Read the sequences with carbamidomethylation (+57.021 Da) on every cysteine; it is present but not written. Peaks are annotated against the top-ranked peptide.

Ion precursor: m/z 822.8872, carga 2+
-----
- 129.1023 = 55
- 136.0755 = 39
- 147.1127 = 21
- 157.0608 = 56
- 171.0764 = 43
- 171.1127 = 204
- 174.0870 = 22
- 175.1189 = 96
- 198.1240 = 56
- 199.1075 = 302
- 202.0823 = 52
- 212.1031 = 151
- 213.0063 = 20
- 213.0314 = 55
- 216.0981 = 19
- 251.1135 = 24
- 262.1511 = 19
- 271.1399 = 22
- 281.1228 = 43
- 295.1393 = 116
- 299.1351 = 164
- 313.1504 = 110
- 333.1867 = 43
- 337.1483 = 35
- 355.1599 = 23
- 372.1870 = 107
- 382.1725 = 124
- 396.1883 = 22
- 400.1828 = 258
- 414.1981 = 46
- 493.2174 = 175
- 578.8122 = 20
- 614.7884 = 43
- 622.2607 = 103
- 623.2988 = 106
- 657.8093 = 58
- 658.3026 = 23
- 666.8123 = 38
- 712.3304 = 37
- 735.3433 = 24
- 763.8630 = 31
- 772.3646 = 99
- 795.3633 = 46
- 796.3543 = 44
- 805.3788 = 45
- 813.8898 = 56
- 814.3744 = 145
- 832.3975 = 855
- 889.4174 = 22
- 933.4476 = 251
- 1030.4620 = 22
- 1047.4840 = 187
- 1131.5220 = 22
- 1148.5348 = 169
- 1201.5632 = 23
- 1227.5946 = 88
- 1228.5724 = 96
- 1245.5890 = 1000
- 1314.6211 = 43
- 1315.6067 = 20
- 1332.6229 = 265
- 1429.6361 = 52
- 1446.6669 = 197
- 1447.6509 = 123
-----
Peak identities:
y1 175.1189
y2 262.1511
y3 333.1867
y4 493.2174
y5 622.2607
y6 735.3433
y7 832.3975
y8 933.4476
y9 1047.4840
y10 1148.5348
y11 1245.5890
y11++ 623.2988
y12 1332.6229
y12++ 666.8123
y13 1446.6669
y14++ 772.3646
b2 199.1075
b3 313.1504
b4 400.1828
b7 712.3304
y9-NH3 1030.4620
y10-NH3 1131.5220
y11-NH3 1228.5724
y11-NH3++ 614.7884
y12-H2O 1314.6211
y12-NH3 1315.6067
y12-H2O++ 657.8093
y12-NH3++ 658.3026
y13-NH3 1429.6361
b3-H2O 295.1393
b4-H2O 382.1725
b8-H2O 795.3633
b8-NH3 796.3543
a2 171.1127
a4 372.1870
prec-H2O++ 813.8898
prec-NH3++ 814.3744
int NS-CO 174.0870
int NS 202.0823
int PN 212.1031
int TN 216.0981
int PNS-H2O 281.1228
int PNS 299.1351
int PNSP 396.1883
int PTNT 414.1981
Likeliest peptide: TPNSPTNTPLECASR
Confidence in the match: 99%
Modifications: only the fixed ones
Formula: C66H109N21O26S
Monoisotopic mass: 1643.7573 Da
Precursor mass error: +1.5 ppm
Matched intensity: 88%
Bonds covered: 14 of 14
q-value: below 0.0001
Source protein: WSC domain-containing protein (DPMN_146492, A0A9D4FAE9)
Location: 164-178
Precursor neutral mass: 1643.760 Da
Residues whose order the peaks leave open: none

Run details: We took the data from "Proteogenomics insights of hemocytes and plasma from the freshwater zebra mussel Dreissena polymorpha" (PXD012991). Origin (species): Dreissena polymorpha. Enzyme used for proteolysis: trypsin. The experiment used Q Exactive as its mass spectrometer.